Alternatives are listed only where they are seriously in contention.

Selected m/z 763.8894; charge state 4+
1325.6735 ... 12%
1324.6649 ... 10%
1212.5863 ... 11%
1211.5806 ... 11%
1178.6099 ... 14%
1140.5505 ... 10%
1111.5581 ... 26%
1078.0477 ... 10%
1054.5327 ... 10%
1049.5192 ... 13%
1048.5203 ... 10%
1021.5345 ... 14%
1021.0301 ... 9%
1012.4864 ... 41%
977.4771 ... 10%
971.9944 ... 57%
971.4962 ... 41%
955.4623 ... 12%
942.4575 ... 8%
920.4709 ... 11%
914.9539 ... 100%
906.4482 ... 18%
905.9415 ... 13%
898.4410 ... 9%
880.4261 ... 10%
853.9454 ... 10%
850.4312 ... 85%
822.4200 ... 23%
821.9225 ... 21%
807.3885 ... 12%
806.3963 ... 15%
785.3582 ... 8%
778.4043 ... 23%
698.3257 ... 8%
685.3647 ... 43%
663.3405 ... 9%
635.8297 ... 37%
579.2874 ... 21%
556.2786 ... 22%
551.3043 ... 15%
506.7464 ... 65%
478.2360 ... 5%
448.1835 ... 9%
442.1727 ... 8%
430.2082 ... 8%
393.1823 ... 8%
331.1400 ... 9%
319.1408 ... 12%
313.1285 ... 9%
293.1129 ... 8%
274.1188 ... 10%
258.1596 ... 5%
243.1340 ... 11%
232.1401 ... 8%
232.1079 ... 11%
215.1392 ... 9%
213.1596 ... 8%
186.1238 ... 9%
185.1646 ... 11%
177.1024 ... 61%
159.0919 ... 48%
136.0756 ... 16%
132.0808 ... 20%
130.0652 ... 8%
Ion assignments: 232.1401 y2 +GR, 551.3043 y4 +YR, 579.2874 y9 2+, 635.8297 y10 2+ +L, 685.3647 y11 2+ +V, 778.4043 y12 2+ +W, 821.9225 y13 2+ +S, 850.4312 y14 2+ +G, 914.9539 y15 2+ +E, 971.4962 y16 2+ +L, 1021.0301 y17 2+ +V, 1078.0477 y18 2+ +N, 319.1408 b2 +(cam)-FN, 448.1835 b3 +E, 698.3257 b5 +IH, 785.3582 b6 +S, 393.1823 b6 2+, 898.4410 b7 +L, 1012.4864 b8 +N, 506.7464 b8 2+, 1111.5581 b9 +V, 556.2786 b9 2+, 977.4771 y8-NH3, 1140.5505 y9-NH3, 905.9415 y15-H2O 2+, 880.4261 b7-H2O, 177.1024 a1, 185.1646 internal VL-CO, 213.1596 internal VL, 215.1392 internal EI-CO, 243.1340 internal EI, 274.1188 internal SW, 293.1129 internal YE, 313.1285 internal GSW-H2O, 331.1400 internal GSW, 430.2082 internal GSWV, 136.0756 imm(Y), 159.0919 imm(W), 822.4200 y13 2+ iso1, 906.4482 y15-H2O 2+ iso1, 971.9944 y16 2+ iso1, 1021.5345 y17 2+ iso1
Best match: (cam)-FNEIHSLNVLEGSWVLYELSNYRGR - medium, 65% / another sequence or form - very low, 35%

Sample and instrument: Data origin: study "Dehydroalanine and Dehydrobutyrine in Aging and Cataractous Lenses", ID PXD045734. Organism: Homo sapiens. The sample: material: lens fiber cells; extract: urea-insoluble fraction; lens region: inner nucleus. The protease here was trypsin. The fragmentation method was HCD, and the measurements were made on Q Exactive.